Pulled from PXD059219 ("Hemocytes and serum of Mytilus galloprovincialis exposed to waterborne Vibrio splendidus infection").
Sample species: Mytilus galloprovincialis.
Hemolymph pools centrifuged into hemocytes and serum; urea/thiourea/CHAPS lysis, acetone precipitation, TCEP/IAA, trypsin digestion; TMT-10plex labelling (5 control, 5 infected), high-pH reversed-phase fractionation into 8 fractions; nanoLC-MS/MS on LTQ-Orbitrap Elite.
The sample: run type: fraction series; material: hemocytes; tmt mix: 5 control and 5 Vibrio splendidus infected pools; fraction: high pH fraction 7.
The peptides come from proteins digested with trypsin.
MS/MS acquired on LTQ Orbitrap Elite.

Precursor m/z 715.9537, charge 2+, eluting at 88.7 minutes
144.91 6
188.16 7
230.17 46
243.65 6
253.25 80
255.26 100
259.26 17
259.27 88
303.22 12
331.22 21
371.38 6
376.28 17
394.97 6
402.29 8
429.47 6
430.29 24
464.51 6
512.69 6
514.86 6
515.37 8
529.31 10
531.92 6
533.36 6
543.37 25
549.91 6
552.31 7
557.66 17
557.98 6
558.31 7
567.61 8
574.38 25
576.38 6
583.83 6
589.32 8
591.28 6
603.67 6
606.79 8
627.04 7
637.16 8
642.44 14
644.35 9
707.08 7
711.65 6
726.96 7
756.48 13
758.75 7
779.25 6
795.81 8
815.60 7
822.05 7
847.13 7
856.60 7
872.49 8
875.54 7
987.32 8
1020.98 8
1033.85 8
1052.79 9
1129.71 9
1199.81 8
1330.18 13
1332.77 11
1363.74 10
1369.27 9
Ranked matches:
#1 (tmt)-TVIVNTPTK(tmt) (0.99)
Formula: C59[13C]8H117N13[15N]2O18; Calculated mass: 1429.8910 Da; Precursor error: +1.3 ppm; Bonds covered: 7 of 8; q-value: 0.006; Organism: Mytilus galloprovincialis
Peak labels:
144.91 6 ?
188.16 7 ?
230.17 46 tag ion
243.65 6 ?
253.25 80 ?
255.26 100 ?
259.26 17 ?
259.27 88 ?
303.22 12 a1
331.22 21 b1
371.38 6 ?
376.28 17 y1
394.97 6 ?
402.29 8 a2
429.47 6 ?
430.29 24 b2
464.51 6 ?
512.69 6 ?
514.86 6 ?
515.37 8 a3
529.31 10 ?
531.92 6 ?
533.36 6 ?
543.37 25 b3
549.91 6 ?
552.31 7 ?
557.66 17 ?
557.98 6 ?
558.31 7 ?
567.61 8 ?
574.38 25 y3
576.38 6 ?
583.83 6 ?
589.32 8 ?
591.28 6 ?
603.67 6 ?
606.79 8 ?
627.04 7 ?
637.16 8 ?
642.44 14 b4
644.35 9 ?
707.08 7 ?
711.65 6 ?
726.96 7 ?
756.48 13 b5
758.75 7 ?
779.25 6 ?
795.81 8 ?
815.60 7 ?
822.05 7 ?
847.13 7 ?
856.60 7 ?
872.49 8 ?
875.54 7 ?
987.32 8 ?
1020.98 8 ?
1033.85 8 ?
1052.79 9 ?
1129.71 9 ?
1199.81 8 ?
1330.18 13 ?
1332.77 11 ?
1363.74 10 ?
1369.27 9 ?